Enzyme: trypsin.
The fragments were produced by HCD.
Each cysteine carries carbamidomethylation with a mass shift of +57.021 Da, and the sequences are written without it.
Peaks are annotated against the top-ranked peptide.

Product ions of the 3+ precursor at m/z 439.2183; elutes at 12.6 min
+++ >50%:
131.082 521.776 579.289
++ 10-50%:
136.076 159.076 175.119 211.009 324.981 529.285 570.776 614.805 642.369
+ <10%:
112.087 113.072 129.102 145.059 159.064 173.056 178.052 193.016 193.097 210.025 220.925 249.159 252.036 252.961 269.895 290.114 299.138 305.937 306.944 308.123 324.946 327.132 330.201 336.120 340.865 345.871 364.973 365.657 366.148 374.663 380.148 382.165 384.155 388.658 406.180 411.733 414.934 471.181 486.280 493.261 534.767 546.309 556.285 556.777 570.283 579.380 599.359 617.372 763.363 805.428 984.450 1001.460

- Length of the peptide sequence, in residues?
  The peptide is 11 residues long.

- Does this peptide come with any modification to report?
  Yes. Modification entry: deamidation on N3.

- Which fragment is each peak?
  175.119 y_1 +R
546.309 y_4 +SQR
330.201 y_5++ +L
411.733 y_6++ +Y
493.261 y_7++ +Y
521.776 y_8++ +G
579.289 y_9++ +N(deam)
614.805 y_10++ +A
159.076 b_2 +SA
529.285 y_4-NH3
642.369 y_5-NH3
805.428 y_6-NH3
570.283 y_9-H2O++
570.776 y_9-NH3++
131.082 a_2
145.059 internal-N(deam)G-CO
173.056 internal-N(deam)G
299.138 internal-YY-CO
327.132 internal-YY
336.120 internal-N(deam)GY
384.155 internal-GYY
112.087 immonium R-NH3
136.076 immonium Y

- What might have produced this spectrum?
  SAN(deam)GYYLSQRR (very high)

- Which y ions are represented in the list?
  y1, y4, y5, y6, y7, y8, y9 and y10.

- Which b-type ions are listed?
  b2.